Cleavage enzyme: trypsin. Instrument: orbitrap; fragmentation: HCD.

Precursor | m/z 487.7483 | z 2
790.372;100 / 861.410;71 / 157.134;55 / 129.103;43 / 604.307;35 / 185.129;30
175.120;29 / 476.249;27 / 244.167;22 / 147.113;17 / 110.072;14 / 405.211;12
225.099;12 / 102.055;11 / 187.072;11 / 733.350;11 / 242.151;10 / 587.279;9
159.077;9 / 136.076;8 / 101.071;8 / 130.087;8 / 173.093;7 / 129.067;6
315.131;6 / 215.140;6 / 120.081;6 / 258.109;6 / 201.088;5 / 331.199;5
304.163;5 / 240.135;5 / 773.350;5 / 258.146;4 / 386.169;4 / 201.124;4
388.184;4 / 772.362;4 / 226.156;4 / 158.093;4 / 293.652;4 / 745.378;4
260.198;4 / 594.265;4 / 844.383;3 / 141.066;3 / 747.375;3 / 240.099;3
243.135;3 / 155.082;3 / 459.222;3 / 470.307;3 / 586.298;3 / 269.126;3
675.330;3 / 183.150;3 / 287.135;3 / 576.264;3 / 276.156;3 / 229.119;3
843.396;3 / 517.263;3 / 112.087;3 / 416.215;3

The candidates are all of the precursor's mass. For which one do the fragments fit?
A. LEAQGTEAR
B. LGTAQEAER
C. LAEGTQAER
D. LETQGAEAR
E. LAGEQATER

E; LAGEQATER.

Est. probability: 99%
Ions assigned: Imm-Q 101.071 | Imm-E 102.055 | Imm-R-NH3 112.087 | int. AG 129.067 | int. AT-H2O 155.082 | a2 157.134 | y1-NH3 158.093 | int. GE-CO 159.077 | int. AT 173.093 | y1 175.120 | b2 185.129 | int. GE 187.072 | int. EQ-H2O 240.099 | b3 242.151 | int. EQ 258.109 | y2-NH3 287.135 | y5-H2O 2+ 293.652 | y2 304.163 | int. GEQ 315.131 | int. AGEQ 386.169 | y3-NH3 388.184 | y3 405.211 | y4-NH3 459.222 | y4 476.249 | y5-H2O 586.298 | y5-NH3 587.279 | y5 604.307 | y6 733.350 | y7-H2O 772.362 | y7-NH3 773.350 | y7 790.372 | y8-H2O 843.396 | y8-NH3 844.383 | y8 861.410